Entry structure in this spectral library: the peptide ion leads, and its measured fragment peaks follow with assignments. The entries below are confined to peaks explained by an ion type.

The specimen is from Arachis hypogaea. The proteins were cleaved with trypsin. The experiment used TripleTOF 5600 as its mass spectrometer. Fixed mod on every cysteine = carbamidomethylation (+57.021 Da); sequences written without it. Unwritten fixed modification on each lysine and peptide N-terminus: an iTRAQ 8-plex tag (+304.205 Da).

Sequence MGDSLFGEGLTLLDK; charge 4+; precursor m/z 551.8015
x=451.316 y=100 (y1) | x=566.347 y=61 (y2) | x=677.325 y=56 (b4-H2O) | x=679.425 y=21 (y3) | x=695.328 y=31 (b4) |
x=790.403 y=31 (b5-H2O) | x=808.411 y=39 (b5) | x=955.480 y=26 (b6) | x=1198.556 y=17 (b9)
Reliability: confident, 99%